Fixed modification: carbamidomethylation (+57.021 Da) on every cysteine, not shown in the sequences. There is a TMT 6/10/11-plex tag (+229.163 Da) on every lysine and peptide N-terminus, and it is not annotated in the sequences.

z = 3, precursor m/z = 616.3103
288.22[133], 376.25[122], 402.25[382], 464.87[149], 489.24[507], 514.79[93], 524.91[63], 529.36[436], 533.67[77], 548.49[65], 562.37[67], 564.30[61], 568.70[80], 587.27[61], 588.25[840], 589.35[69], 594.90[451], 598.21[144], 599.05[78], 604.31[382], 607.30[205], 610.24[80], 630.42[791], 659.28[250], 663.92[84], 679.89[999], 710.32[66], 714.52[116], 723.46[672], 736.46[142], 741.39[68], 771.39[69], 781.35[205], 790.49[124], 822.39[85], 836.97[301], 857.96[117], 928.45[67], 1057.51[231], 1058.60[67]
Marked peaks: 288.22: y2; 402.25: y3; 489.24: y4; 588.25: y5; 659.28: y6; 790.49: y7; 533.67: y9++; 710.32: b4; 781.35: b5; 928.45: b6; 464.87: b6++; 1057.51: b7; 529.36: b7++; 594.90: b8++; 630.42: b9++; 679.89: b10++; 723.46: b11++; 836.97: b13++; 524.91: y9-H2O++; 714.52: b11-H2O++; 771.39: b12-H2O++; 610.24: precursor-H2O+++; 589.35: y5 isotope; 1058.60: b7 isotope
Peptide: TTDYAFEMAVSNIR
Certainty: firm
Elemental formula: C78[13C]4H128N19[15N]O26S
Monoisotopic mass: 1845.9134 Da
Cleavages seen: 10 of 13
Protein match: Hydroxyacid-oxoacid transhydrogenase, mitochondrial (Adhfe1, Q4QQW3)
Observed mass: 1845.909 Da

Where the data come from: Origin (species): Rattus norvegicus. Recorded for this sample: strain: Han Wistar (RjHan:WI); time: 12 weeks on diet; diet: CDAA and CSAA animals mixed in one TMT plex. Protein cleavage by trypsin. The spectra come from Orbitrap Fusion Lumos, and fragmentation was by CID. The fragment scans are low resolution (about ±0.5 m/z).